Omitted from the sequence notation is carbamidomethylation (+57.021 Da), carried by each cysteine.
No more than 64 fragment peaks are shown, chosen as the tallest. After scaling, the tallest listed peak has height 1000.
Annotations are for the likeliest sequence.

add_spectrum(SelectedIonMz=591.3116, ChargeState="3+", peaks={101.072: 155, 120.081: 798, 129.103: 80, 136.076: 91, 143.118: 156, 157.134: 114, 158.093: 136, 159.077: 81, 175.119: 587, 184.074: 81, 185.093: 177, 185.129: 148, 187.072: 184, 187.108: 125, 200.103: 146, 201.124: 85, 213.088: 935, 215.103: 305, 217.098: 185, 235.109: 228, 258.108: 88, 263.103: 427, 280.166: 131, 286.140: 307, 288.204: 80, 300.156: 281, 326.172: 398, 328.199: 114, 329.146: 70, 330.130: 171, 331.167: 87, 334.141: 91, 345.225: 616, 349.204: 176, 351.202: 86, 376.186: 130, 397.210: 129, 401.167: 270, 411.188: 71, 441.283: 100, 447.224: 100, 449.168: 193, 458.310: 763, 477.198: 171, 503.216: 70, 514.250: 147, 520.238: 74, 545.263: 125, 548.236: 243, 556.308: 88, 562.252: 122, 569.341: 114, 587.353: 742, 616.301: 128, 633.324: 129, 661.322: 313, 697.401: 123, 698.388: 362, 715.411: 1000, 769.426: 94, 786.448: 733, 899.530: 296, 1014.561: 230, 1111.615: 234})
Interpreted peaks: y1 +R = 175.119, y2 +I = 288.204, y3 +G = 345.225, y4 +L = 458.310, y5 +E = 587.353, y6 +Q = 715.411, y7 +A = 786.448, y8 +L = 899.530, y9 +D = 1014.561, y10 +P = 1111.615, y10^2 = 556.308, b2 +FD = 263.103, b4 +VD = 477.198, b5 +A = 548.236, b6 +L = 661.322, y1-NH3 = 158.093, y3-NH3 = 328.199, y4-NH3 = 441.283, y5-H2O = 569.341, y6-H2O = 697.401, y6-NH3 = 698.388, y6-H2O^2 = 349.204, y7-NH3 = 769.426, a2 = 235.109, a5 = 520.238, a6 = 633.324, int(AL-CO) = 157.134, int(DA-CO) = 159.077, int(PD-CO) = 185.093, int(AL) = 185.129, int(DA) = 187.072, int(DV-CO) = 187.108, int(AQ) = 200.103, int(PD) = 213.088, int(DV) = 215.103, int(QE) = 258.108, int(VDA) = 286.140, int(DAL) = 300.156, int(LPD) = 326.172, int(AQE) = 329.146, int(DVD) = 330.130, int(DALP) = 397.210, int(DVDA) = 401.167, immonium Q = 101.072, immonium F = 120.081
Peptide: FDVDALPDLAQELGIR [confident, 99%]
Modifications: none | Formula: C79H126N20O26 | Theoretical neutral mass: 1770.9152 Da | Intensity explained: 86% | Bond coverage: 13 of 15 | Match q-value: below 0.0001 | Protein: Thioredoxin II (NCU06556, F5HBN4) | Order not shown by the fragments: F1-D2, V3-D4

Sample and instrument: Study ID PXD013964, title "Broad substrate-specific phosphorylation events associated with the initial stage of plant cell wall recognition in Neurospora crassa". Sampled organism(s): Neurospora crassa. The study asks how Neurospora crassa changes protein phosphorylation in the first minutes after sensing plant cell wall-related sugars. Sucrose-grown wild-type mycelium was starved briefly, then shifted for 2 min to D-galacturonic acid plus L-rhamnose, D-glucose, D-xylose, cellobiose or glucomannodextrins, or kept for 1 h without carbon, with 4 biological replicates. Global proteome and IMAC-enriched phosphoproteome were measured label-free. The sample: strain: FGSC 2489; genotype: wild type; medium: Vogel's salts, pre-grown on 2% sucrose; treatment: D-xylose; dose: 2 mM; time: 2 minute. The digestion used trypsin. MS used: Q Exactive.